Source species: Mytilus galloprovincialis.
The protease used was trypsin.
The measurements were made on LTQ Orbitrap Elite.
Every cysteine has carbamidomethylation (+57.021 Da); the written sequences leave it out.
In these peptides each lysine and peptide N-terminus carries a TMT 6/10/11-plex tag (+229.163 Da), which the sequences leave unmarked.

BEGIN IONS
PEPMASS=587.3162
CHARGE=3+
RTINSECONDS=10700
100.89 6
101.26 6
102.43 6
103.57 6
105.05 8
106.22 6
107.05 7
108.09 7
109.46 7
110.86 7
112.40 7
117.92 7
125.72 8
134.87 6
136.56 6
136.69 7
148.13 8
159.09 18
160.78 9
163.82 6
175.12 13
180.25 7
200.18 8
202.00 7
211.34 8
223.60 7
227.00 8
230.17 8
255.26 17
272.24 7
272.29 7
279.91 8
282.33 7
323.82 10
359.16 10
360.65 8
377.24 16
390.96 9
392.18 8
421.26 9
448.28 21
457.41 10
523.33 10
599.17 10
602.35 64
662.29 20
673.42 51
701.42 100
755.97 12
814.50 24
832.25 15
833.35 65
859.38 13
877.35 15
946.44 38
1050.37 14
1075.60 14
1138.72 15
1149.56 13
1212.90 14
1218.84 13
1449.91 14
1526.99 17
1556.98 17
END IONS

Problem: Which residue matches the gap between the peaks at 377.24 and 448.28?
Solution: The gap comes to 71.04. The residue that fits is alanine (A), residue mass 71.04.

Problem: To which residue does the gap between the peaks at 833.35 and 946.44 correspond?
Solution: The match is leucine or isoleucine (L/I): gap 113.09, residue mass 113.08.

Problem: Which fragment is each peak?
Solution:
y1 175.12
y5 662.29
y7 833.35
y8 946.44
b1 377.24
b2 448.28
b4 602.35
b5 701.42
b6 814.50
a5 673.42
Imm-W 159.09
tag ion 230.17

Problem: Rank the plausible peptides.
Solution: FAPGVLIGNWGEDR
Match confidence: 0.99

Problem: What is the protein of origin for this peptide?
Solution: Uncharacterized protein (MGAL_10B021315, A0A8B6DQ74), residues 20 to 33.

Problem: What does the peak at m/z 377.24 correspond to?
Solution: The ion b1 gives the peak at m/z 377.24; it corresponds to the first residue (F), charge 1+.

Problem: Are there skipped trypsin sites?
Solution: There are none.

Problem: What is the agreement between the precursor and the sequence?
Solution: By calculation the m/z is 587.3158, which means an error of +0.7 ppm.